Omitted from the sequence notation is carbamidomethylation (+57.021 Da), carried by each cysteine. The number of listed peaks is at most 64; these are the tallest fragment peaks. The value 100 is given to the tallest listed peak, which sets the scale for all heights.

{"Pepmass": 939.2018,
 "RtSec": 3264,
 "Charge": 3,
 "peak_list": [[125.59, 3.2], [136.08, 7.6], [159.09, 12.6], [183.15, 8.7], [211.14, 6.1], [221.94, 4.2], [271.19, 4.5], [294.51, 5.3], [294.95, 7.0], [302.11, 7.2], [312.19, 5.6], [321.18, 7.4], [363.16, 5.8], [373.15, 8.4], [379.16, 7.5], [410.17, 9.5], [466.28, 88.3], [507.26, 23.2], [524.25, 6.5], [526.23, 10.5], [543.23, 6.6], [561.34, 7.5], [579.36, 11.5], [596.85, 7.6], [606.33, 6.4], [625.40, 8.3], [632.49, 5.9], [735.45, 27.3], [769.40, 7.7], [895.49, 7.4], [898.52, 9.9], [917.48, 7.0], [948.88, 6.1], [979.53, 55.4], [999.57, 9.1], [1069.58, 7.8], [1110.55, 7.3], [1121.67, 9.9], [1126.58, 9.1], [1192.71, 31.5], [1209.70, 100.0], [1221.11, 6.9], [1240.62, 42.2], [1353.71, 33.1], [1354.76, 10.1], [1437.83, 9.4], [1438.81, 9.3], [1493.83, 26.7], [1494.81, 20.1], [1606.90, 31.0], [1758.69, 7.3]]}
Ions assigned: y4 at 466.28 | y5 +L at 579.36 | y7 +GV at 735.45 | y8 +Y at 898.52 | y9 +T at 999.57 | y11 +PI at 1209.70 | b5 at 625.40 | b11 at 1121.67 | b11++ at 561.34 | b12 +A at 1192.71 | b14 +WD at 1493.83 | b15 +I at 1606.90 | internal IP-CO at 183.15 | internal IP at 211.14 | internal WD at 302.11 | internal PIT at 312.19 | internal AWD at 373.15 | imm Y at 136.08 | imm W at 159.09
Matches:
* ILELRPGSGVVAWDIPITYGVLPPPR, 90%
Calculated monoisotopic mass: 2814.5796 Da
Explained intensity: 53%
Precursor neutral mass: 2814.584 Da

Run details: Organism(s): Homo sapiens. Fragmentation method: HCD.